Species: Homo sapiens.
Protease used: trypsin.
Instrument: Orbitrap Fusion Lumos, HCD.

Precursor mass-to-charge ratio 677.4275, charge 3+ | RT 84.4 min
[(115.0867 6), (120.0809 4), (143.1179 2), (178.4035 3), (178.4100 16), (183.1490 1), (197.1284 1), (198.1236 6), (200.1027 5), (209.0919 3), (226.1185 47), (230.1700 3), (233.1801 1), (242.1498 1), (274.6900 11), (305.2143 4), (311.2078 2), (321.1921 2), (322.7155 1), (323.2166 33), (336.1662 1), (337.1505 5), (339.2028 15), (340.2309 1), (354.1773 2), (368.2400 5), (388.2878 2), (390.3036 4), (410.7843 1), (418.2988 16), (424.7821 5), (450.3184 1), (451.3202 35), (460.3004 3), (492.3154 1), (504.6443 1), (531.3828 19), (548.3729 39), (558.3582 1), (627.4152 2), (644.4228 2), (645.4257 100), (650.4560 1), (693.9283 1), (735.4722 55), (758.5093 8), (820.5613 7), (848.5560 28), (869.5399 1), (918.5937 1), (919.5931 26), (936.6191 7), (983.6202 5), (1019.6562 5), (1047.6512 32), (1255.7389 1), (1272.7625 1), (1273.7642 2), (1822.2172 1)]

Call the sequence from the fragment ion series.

The precursor is at m/z 677.4275, its charge is 3+, and its neutral mass is 2029.261 Da.

Starting from water plus a proton (19.018), the y series reads from the C-terminus:
y1 451.3202: +432.3024 = K(+304.21)
y2 548.3729: +97.0527 = P
y3 645.4257: +97.0528 = P
y4 758.5093: +113.0836 = L/I
y6 983.6202: +225.1109 = perhaps P + Q (order unknown)
Spacing between the final y ion and MH+: 1046.65 = residues left unassigned

b series | from N-terminus | start H+ (1.007):
b1 418.2988: +417.2915 = L/I with the terminal +304.21
b2 531.3828: +113.0840 = L/I
b4 735.4722: +204.0894 = perhaps F + G (order unknown)
b5 848.5560: +113.0838 = L/I
b6 919.5931: +71.0371 = A
b7 1047.6512: +128.0581 = Q
b9 1272.7625: +225.1113 = perhaps P + Q (order unknown)

That gives [TMTpro]-LL[gap 204.0894]LAQ[gap 225.1113]LPPK[TMTpro]; these steps do not settle the rest. L = Leu or Ile.

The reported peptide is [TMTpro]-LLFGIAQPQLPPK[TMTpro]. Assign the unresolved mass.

204.0894 Da is FG, whose residues add up to 204.090.
225.1113 Da is PQ, whose residues add up to 225.111.
Peptide mass: 2029.259 Da (calculated).

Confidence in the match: high
Assigned peaks: 120.0809 -> immonium F | 198.1236 -> int(QP-CO) | 200.1027 -> int(AQ) | 226.1185 -> int(QP) | 242.1498 -> int(QL) | 274.6900 -> y2(2+) | 305.2143 -> whole tag | 323.2166 -> y3(2+) | 339.2028 -> int(PQL) | 354.1773 -> int(QPQ) | 390.3036 -> a1 | 418.2988 -> b1 | 451.3202 -> y1 | 492.3154 -> y6(2+) | 531.3828 -> b2 | 548.3729 -> y2 | 627.4152 -> y3-H2O | 645.4257 -> y3 | 650.4560 -> a3 | 735.4722 -> b4 | 758.5093 -> y4 | 820.5613 -> a5 | 848.5560 -> b5 | 869.5399 -> y5-NH3 | 919.5931 -> b6 | 983.6202 -> y6 | 1019.6562 -> a7 | 1047.6512 -> b7 | 1255.7389 -> b9-NH3 | 1272.7625 -> b9 | 1273.7642 -> b9 M+1